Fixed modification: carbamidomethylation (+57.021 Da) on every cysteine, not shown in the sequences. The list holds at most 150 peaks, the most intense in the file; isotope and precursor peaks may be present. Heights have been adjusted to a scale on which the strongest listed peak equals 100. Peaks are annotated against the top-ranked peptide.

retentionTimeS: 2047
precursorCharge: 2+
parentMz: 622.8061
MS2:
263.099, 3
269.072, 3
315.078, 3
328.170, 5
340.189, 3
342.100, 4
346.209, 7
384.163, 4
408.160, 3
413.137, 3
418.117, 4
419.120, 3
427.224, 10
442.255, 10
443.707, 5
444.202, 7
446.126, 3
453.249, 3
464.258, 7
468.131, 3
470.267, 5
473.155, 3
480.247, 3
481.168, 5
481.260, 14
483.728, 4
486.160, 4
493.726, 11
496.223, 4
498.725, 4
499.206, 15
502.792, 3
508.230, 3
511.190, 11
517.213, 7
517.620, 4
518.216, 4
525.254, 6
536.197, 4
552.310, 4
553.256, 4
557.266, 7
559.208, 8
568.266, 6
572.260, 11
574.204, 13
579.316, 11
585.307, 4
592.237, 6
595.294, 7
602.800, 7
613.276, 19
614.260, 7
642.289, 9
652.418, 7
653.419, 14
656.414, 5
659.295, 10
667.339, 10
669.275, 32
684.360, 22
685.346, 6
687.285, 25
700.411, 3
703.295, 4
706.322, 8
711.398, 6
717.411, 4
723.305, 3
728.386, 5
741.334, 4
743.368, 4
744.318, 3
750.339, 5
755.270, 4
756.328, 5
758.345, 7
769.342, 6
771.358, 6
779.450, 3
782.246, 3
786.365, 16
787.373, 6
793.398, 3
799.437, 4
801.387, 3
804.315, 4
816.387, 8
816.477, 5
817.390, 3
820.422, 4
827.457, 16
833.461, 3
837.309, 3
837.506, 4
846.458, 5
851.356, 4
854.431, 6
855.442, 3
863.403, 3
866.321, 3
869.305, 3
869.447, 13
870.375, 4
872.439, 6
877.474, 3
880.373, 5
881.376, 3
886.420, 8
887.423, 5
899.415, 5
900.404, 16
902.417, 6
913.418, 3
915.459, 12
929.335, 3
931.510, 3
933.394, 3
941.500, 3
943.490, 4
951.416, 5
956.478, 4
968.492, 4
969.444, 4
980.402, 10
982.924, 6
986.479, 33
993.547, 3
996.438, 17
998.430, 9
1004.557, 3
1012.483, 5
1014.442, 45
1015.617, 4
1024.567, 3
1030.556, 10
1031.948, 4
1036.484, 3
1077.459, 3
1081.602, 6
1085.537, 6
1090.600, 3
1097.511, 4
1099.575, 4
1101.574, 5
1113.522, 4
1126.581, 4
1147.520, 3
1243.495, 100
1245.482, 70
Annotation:
b(6): 574.204
b(7) +I: 687.285
b(8) +V: 786.365
b(9) +N: 900.404
b(10) +N: 1014.442
b(11) +V: 1113.522
y(7)-NH3: 711.398
b(3)-NH3: 342.100
b(7)-H2O: 669.275
b(8)-NH3: 769.342
b(10)-H2O: 996.438
a(7): 659.295
b(8) 13C: 787.373
Assignment: ENDASGIVNNVL
Assignment confidence: 60%
Competing matches: n/a

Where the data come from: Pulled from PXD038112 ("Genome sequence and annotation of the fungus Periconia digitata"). Sample source (organism): Periconia digitata. Sample conditions: strain: Y3 (CNCM I-4278); material: mycelium. Protein digestion was performed with trypsin. Spectra from timsTOF Pro.